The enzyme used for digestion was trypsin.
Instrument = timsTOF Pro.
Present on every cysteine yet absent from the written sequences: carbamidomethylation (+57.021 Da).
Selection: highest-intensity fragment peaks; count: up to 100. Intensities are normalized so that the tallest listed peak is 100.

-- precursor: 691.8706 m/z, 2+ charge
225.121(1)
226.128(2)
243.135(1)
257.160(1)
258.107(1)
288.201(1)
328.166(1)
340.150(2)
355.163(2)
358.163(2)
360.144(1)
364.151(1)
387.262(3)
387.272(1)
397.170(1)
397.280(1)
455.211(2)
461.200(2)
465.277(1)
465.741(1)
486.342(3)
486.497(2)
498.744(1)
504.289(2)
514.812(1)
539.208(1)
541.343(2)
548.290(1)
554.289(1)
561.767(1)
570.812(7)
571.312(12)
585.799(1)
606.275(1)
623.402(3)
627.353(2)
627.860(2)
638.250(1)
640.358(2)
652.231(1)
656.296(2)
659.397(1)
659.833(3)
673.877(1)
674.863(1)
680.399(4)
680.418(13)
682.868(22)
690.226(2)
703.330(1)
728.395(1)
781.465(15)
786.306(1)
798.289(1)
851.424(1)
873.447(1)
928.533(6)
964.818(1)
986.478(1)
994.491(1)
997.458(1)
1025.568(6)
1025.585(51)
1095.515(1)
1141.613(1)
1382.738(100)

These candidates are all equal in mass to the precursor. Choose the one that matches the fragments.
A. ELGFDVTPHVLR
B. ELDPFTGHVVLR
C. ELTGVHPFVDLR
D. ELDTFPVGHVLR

B fits best. Ion types: b and y; matched: 6 for A, 15 for B, 4 for C and 11 for D.

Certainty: 99%
Matched peaks:
288.20: y2
387.27: y3
486.34: y4
623.40: y5
680.42: y6
781.47: y7
928.53: y8
1025.59: y9
570.81: y10^2
627.35: y11^2
243.14: b2
358.16: b3
455.21: b4
703.33: b6
498.74: b9^2
504.29: y9-H2O^2
225.12: b2-H2O
340.15: b3-H2O
682.87: parent-H2O^2
1382.74: parent
461.20: int(DPFT)
627.86: y11^2 13C